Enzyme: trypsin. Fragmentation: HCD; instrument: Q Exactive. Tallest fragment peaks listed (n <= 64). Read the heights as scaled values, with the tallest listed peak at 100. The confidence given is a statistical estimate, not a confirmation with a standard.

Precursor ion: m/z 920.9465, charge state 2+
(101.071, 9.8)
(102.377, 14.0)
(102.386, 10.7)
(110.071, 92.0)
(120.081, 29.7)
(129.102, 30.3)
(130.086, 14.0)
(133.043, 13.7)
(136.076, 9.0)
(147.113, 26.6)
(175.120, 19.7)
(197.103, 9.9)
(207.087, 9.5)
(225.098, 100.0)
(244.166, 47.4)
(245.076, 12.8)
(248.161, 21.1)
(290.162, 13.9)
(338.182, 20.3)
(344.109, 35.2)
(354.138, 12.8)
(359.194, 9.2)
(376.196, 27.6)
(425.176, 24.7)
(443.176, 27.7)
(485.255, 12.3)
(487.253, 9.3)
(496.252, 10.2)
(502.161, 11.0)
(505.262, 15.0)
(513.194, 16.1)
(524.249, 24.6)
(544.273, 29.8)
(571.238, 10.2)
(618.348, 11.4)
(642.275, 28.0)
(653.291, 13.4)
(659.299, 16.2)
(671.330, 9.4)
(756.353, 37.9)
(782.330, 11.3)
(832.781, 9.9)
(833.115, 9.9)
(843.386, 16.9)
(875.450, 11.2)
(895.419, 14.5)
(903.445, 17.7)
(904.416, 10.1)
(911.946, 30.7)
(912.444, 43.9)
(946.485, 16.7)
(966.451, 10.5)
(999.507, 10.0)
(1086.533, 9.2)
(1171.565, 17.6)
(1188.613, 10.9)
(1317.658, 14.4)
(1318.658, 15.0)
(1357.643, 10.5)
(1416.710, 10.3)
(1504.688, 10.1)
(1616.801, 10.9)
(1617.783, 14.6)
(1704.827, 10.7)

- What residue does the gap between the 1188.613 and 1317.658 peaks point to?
  Gap of 129.045 observed, consistent with residue mass 129.043 for glutamate (E).

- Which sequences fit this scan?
  HSQ(+0.98)AVEELAEQLEQTK, 99%

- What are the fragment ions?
  147.113: y1, 248.161: y2, 505.262: y4, 618.348: y5, 875.450: y7, 946.485: y8, 1188.613: y10, 1317.658: y11, 1416.710: y12, 1616.801: y14, 225.098: b2, 354.138: b3, 425.176: b4, 524.249: b5, 653.291: b6, 782.330: b7, 895.419: b8, 966.451: b9, 129.102: y1-18, 130.086: y1-17, 359.194: y3-17, 487.253: y4-18, 207.087: b2-18, 197.103: a2, 496.252: a5, 911.946: precursor-18^2+, 912.444: precursor-17^2+, 101.071: immonium Q, 110.071: immonium H, 1318.658: y11 M+1

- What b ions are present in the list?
  b2, b3, b4, b5, b6, b7, b8 and b9.

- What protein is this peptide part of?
  Myosin-9 (MYH9, P35579, Homo sapiens), residues 1194 to 1209.

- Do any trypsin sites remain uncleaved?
  No, none.

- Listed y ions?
  y1, y2, y4, y5, y7, y8, y10, y11, y12 and y14.